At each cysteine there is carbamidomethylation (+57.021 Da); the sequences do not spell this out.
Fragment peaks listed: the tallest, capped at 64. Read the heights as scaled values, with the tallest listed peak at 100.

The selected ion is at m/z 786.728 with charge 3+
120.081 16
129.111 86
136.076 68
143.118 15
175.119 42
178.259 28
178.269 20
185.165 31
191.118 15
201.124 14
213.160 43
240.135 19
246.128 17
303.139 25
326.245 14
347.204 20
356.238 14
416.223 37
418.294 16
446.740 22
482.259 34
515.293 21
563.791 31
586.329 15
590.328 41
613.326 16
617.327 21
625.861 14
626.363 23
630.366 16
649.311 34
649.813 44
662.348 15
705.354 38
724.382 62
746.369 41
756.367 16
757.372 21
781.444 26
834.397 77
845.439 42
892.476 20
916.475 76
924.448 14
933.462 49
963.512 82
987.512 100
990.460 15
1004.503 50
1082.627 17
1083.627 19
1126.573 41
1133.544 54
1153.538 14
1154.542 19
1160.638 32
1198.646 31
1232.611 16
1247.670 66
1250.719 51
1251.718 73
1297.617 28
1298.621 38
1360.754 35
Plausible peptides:
#1 HLM(ox)VNIPAAYVEAVEDGSVATR (near certain, 99%)
Modifications: oxidation on M3; Chemical formula: C102H164N28O34S; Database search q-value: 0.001; Protein match: Peptidoglycan binding protein (Involved in cell wall degradation) (RHE_CH01507, Q2KA26); Organism: Rhizobium etli; Measured neutral mass: 2357.162 Da; Residues the ladder does not order: H1-I6, P7-A8, G17-V19, A20-T21
Assignments: 175.12: y1 | 347.20: y3 | 590.33: y6 | 705.35: y7 | 834.40: y8 | 933.46: y9 | 1004.50: y10 | 1133.54: y11 | 1232.61: y12 | 724.38: b6 | 892.48: b8 | 446.74: b8(2+) | 963.51: b9 | 482.26: b9(2+) | 1126.57: b10 | 563.79: b10(2+) | 613.33: b11(2+) | 515.29: y5-H2O | 240.14: internal PAA | 136.08: immonium Y

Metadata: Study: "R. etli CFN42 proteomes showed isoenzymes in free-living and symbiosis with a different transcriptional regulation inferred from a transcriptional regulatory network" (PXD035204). Sample from Rhizobium etli CFN 42. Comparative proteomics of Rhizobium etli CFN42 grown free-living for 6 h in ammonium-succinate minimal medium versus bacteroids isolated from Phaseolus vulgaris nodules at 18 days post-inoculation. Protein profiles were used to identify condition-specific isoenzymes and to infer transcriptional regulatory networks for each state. The sample: strain: CFN42; material: free-living cells; setting: free-living culture; time: 6 h growth; medium: minimal medium with ammonium chloride and succinate. Proteins were proteolysed with trypsin. Tandem mass spectra were obtained on LTQ by means of HCD fragmentation.